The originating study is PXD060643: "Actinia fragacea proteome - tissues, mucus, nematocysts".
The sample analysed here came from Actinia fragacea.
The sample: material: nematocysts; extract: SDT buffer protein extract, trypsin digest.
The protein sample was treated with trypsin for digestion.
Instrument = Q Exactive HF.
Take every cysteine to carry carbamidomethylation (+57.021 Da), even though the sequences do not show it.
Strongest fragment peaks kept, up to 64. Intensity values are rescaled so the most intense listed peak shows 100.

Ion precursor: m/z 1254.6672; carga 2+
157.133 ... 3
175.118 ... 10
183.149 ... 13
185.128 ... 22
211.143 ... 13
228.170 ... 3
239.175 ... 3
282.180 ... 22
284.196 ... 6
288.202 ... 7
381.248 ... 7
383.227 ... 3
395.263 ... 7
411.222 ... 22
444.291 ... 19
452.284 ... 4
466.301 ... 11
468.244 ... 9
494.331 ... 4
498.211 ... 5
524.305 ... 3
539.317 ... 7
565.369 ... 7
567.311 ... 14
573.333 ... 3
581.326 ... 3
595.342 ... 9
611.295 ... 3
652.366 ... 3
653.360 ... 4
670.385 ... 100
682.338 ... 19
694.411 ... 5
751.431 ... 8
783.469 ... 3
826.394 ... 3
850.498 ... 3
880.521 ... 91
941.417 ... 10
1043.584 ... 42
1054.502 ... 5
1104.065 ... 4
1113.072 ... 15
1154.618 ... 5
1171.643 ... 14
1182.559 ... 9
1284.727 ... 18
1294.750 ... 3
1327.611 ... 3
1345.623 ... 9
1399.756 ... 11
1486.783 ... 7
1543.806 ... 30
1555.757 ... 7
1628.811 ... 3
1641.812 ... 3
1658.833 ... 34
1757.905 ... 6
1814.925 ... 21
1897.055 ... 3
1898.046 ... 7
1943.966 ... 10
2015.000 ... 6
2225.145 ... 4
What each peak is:
- 157.133: a2
- 175.118: y1
- 183.149: int. PL-CO
- 185.128: b2
- 211.143: int. PL
- 282.180: int. PLA
- 284.196: b3
- 288.202: y2
- 381.248: b4
- 411.222: int. PLAE
- 444.291: y4
- 468.244: int. PLAEG
- 494.331: b5
- 565.369: b6
- 567.311: int. PLAEGV
- 573.333: y5
- 653.360: y6-NH3
- 670.385: y6
- 694.411: b7
- 751.431: b8
- 783.469: y7
- 850.498: b9
- 880.521: y8
- 1043.584: y9
- 1104.065: y21-H2O 2+
- 1113.072: y21 2+
- 1154.618: y10-NH3
- 1171.643: y10
- 1284.727: y11
- 1399.756: y12
- 1486.783: y13
- 1543.806: y14
- 1628.811: b16
- 1641.812: y15-NH3
- 1658.833: y15
- 1757.905: y16
- 1814.925: y17
- 1943.966: y18
- 2015.000: y19
- 2225.145: y21
Putative peptide: IAVPLAEGVDGSDLQYPIPEGVLR, probability 99%
Modified residues: none; Elemental formula: C113H182N28O36; Monoisotopic mass: 2507.3272 Da; Error: -2.9 ppm; Protein match: Extended synaptotagmin-2-like (LOC116300826, A0A6P8IFY4); Protein positions: 1052-1075; Observed mass: 2507.320 Da